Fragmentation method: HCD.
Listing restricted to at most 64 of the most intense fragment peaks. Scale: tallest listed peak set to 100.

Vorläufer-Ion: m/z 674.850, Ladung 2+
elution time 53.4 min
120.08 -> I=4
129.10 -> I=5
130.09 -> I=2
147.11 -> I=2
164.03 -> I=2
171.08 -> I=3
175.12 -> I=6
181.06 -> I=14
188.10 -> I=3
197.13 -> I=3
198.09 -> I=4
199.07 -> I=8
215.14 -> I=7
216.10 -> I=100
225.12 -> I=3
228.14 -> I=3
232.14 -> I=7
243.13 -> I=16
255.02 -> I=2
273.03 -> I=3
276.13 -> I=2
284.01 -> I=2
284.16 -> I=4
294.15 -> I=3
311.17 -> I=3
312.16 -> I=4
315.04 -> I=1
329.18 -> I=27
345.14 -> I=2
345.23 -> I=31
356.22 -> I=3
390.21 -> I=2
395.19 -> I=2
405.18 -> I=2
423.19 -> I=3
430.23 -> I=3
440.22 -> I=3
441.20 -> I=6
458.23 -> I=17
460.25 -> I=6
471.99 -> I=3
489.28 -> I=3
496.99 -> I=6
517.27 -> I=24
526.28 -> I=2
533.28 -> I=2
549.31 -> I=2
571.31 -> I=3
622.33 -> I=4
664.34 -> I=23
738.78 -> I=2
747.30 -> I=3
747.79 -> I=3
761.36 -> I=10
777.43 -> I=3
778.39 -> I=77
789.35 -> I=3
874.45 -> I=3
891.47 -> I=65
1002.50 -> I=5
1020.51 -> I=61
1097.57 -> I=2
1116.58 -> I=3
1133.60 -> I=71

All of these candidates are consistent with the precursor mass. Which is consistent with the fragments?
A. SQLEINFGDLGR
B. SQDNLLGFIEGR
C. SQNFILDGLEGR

Best fit: A
Matched b and y ions by option: 14 for A, 4 for B and 4 for C.

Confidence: 99%
What each peak is:
immonium F: 120.08
y1: 175.12
a2: 188.10
b2-H2O: 198.09
b2-NH3: 199.07
int LE-CO: 215.14
b2: 216.10
int LE-H2O: 225.12
int IN: 228.14
y2: 232.14
int LE: 243.13
b3-H2O: 311.17
b3-NH3: 312.16
b3: 329.18
y3: 345.23
int LEI: 356.22
a4: 430.23
b4-H2O: 440.22
b4-NH3: 441.20
b4: 458.23
y4: 460.25
y5: 517.27
b5: 571.31
y11-H2O 2+: 622.33
y6: 664.34
y7-NH3: 761.36
y7: 778.39
y8-NH3: 874.45
y8: 891.47
y9-H2O: 1002.50
y9: 1020.51
y10-NH3: 1116.58
y10: 1133.60